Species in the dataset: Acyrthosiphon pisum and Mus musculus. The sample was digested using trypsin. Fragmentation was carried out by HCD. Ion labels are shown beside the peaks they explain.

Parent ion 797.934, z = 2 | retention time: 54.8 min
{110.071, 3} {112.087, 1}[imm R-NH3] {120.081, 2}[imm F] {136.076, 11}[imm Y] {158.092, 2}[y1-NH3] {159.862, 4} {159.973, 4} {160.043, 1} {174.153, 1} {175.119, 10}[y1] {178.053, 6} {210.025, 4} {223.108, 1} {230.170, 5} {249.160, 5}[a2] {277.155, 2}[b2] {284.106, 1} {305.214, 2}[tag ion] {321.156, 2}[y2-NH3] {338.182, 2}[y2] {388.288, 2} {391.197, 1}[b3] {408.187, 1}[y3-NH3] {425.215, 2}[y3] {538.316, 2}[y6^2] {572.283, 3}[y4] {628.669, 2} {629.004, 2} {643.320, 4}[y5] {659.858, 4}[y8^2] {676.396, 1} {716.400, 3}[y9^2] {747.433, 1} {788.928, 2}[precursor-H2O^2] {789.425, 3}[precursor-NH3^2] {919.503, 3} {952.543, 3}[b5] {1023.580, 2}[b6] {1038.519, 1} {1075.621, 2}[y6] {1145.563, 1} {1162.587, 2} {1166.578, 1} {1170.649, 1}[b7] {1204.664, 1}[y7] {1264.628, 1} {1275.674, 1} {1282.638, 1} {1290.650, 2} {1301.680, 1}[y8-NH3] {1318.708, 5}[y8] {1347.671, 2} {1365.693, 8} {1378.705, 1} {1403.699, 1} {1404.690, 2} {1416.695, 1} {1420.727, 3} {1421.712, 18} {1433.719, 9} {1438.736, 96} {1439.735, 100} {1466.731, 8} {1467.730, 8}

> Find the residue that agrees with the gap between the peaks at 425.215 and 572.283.
Observed difference: 147.068. Matching residue: phenylalanine (F). Residue mass: 147.068.

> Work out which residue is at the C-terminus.
Arginine, symbol R.

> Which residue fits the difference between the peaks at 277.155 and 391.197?
The difference is 114.042, which corresponds to asparagine (N), residue mass 114.043.

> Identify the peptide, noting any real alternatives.
YLNEK[TMTpro]AFSYR (confident)